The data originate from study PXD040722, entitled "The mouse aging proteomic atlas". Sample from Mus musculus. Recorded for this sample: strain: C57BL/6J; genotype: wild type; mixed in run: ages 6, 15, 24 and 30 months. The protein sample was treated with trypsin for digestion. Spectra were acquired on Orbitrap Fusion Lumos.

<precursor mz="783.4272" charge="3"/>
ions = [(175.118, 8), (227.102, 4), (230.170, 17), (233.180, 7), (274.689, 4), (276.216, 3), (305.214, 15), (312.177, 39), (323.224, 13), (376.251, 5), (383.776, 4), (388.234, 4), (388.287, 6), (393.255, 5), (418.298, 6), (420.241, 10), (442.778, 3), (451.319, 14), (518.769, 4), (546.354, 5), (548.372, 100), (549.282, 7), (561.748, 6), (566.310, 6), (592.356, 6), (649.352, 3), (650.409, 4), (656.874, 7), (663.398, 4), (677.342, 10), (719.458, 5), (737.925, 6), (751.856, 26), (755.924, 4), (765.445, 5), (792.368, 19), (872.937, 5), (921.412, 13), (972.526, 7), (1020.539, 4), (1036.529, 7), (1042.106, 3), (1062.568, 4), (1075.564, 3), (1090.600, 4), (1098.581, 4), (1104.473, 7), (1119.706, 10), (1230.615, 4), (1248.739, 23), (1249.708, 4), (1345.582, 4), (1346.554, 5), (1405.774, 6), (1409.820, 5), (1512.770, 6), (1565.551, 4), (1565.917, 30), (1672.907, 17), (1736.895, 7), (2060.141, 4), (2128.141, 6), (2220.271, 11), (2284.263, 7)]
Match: (tmtpro)-M(ox)K(tmtpro)GLEEPEM(ox)DPK(tmtpro), 99%
Modifications: a TMTpro tag on the N-terminus, oxidation on M1, a TMTpro tag on K2, oxidation on M9 and a TMTpro tag on K12
Formula: C83[13C]21H173N17[15N]6O32S2
Theoretical neutral mass: 2347.2585 Da
Mass error: +0.5 ppm
Bond coverage: 6 of 11
Protein match: Heterogeneous nuclear ribonucleoprotein U-like protein 2 (Hnrnpul2, Q00PI9)
Residues: 493-504
Taxon: Mus musculus
Observed mass: 2347.260 Da
Order not shown by the fragments: M1-K2, G3-E5, P7-M9
Peak assignments:
y1	451.32
y2	548.37
y2²⁺	274.69
y3	663.40
y6	1036.53
y6²⁺	518.77
b2²⁺	442.78
b5²⁺	592.36
b6²⁺	656.87
y6-CH4SO	972.53
y8-CH4SO	1230.62
b5-CH4SO	1119.71
b6-CH4SO	1248.74
b10-CH4SO	1736.90
intact tag	305.21